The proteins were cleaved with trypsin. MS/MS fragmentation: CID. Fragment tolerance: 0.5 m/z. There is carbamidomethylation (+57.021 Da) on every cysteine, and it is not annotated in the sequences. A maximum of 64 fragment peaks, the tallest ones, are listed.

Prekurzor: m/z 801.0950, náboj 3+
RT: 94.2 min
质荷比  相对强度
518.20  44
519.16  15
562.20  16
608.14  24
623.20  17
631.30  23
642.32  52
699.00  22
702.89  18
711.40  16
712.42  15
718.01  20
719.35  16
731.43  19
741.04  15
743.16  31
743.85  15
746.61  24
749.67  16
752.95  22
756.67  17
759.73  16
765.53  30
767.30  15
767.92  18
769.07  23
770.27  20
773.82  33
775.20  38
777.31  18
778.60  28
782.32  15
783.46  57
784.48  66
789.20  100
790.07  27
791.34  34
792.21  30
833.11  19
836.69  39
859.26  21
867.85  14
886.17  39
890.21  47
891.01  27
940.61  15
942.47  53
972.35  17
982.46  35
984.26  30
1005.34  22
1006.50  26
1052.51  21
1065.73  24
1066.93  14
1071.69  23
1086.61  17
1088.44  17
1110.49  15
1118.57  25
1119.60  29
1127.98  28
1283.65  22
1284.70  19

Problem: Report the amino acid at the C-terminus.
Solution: The residue is lysine (K).

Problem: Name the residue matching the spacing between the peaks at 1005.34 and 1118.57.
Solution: Here the gap is 113.23, a match for leucine or isoleucine (L/I) with its residue mass of 113.08.

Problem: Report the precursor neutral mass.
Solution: Applying (m/z − 1.00728) × 3 yields 2400.263 Da.

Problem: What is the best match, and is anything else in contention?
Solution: ATVYSTPIGDLPVDLEVIEELK (near certain)

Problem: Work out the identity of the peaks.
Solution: 518.20 y4, 631.30 y5, 859.26 y7, 972.35 y8, 1283.65 y11, 642.32 y11²⁺, 699.00 y12²⁺, 756.67 y13²⁺, 940.61 y17²⁺, 984.26 y18²⁺, 1065.73 y19²⁺, 623.20 b6, 1005.34 b10, 1118.57 b11, 836.69 b16²⁺, 886.17 b17²⁺, 942.47 b18²⁺, 1071.69 b20²⁺, 1127.98 b21²⁺, 890.21 y16²⁺ or b9, 519.16 y4 13C, 1284.70 y11 13C

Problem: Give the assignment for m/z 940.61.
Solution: The signal at m/z 940.61 corresponds to y17²⁺, namely the last 17 residues (TPIGDLPVDLEVIEELK), charge 2+.

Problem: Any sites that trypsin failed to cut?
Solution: There are none.